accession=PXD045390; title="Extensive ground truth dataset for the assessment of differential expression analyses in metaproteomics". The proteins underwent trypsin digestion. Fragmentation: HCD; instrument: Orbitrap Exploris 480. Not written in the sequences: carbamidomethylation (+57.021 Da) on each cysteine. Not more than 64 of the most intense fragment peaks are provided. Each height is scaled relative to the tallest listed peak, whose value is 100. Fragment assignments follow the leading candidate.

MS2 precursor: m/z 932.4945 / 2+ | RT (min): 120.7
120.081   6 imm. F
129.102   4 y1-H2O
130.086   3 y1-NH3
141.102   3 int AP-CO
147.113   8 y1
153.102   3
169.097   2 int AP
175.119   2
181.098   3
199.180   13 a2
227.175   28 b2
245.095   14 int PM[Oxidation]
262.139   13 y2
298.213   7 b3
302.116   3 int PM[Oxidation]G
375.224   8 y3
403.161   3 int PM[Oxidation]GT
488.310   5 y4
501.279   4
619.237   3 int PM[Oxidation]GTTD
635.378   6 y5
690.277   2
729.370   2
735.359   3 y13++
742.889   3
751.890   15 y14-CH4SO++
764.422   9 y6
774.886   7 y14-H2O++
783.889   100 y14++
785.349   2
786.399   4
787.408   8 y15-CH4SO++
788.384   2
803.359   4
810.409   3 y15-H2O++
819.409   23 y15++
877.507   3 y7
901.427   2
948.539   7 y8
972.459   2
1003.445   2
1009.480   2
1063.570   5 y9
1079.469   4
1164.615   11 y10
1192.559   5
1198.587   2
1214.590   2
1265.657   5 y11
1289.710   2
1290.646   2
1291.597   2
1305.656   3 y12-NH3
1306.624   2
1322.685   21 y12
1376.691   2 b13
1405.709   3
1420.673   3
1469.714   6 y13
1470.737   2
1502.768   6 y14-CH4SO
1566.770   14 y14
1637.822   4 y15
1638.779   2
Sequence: ILAPM[Oxidation]GTTDAIEFLIDK
Assignment confidence: 0.99
PTMs: oxidation on M5 | Chemical formula: C84H138N18O27S | Theoretical neutral mass: 1862.9700 Da | Intensity explained: 85% | Measured neutral mass: 1862.974 Da | Order taken from the database: none